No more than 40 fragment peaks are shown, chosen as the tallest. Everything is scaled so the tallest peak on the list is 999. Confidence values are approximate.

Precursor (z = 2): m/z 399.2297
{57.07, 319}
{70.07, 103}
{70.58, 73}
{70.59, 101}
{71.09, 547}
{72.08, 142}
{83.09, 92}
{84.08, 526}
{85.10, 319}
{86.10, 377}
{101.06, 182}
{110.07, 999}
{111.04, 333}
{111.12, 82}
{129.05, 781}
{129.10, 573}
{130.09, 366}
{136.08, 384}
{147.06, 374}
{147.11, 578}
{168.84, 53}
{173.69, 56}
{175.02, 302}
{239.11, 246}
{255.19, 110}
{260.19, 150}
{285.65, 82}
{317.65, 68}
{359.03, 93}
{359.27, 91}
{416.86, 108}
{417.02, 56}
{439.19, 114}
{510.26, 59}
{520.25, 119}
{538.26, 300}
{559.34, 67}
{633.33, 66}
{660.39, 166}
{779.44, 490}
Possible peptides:
- HTAEVLK	very high, 99%
Modifications: none; Chemical formula: C35H60N10O11; Monoisotopic mass: 796.4443 Da; Matched intensity: 49%; Cleavages seen: 5 of 6; Measured neutral mass: 796.445 Da
Peak labels: 72.08 imm(V), 84.08 imm(K-NH3), 86.10 imm(L/I), 110.07 imm(H), 129.10 y1-H2O, 130.09 y1-NH3, 147.11 y1, 239.11 b2, 260.19 y2, 359.27 y3, 439.19 b4, 510.26 a5, 520.25 b5-H2O, 538.26 b5, 559.34 y5, 633.33 b6-H2O, 660.39 y6

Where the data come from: Taxon: Flavobacterium johnsoniae. Experimental condition: strain: CJ1827 (streptomycin-resistant derivative of ATCC 17061); material: cell lysate; medium: Casitone Yeast Extract (CYE); extract: anti-GFP co-immunoprecipitation after DSSO cross-linking. The enzyme used for digestion was trypsin. Recorded on Q Exactive Plus. Multiply charged fragments may be listed at their singly charged m/z, since the data were charge-deconvoluted.